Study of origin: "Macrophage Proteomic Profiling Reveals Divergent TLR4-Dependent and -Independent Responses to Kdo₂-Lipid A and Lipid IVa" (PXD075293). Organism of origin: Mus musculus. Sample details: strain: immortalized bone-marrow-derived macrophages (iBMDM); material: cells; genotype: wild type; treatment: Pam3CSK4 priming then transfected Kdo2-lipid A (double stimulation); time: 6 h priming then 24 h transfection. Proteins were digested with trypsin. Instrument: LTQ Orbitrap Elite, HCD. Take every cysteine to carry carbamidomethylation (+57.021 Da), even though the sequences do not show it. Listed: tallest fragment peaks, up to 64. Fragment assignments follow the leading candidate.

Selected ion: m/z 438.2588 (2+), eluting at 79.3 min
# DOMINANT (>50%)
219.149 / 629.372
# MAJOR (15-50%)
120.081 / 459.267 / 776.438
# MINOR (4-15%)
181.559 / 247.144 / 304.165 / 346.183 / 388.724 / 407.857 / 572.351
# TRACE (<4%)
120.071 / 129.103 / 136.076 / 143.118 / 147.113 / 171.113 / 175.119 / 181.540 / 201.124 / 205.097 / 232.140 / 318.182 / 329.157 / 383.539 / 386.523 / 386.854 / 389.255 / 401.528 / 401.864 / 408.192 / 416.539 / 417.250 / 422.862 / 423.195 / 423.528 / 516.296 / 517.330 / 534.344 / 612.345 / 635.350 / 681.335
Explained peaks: immonium F = 120.08, internal GL-CO = 143.12, internal GL = 171.11, y1+ = 175.12, internal FG = 205.10, a2+ = 219.15, y2+ = 232.14, b2+ = 247.14, b3+ = 304.17, internal FGL = 318.18, y3-NH3+ = 329.16, y3+ = 346.18, y7++ = 388.72, a4+ = 389.26, b4+ = 417.25, y4+ = 459.27, y5+ = 572.35, y6-NH3+ = 612.35, y6+ = 629.37, y7+ = 776.44
Interpretation: VFGLLNGR, confident
Mods: none; Bonds covered: 7 of 7; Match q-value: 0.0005; Precursor neutral mass: 874.503 Da; Peptide ends: one end was not made by the enzyme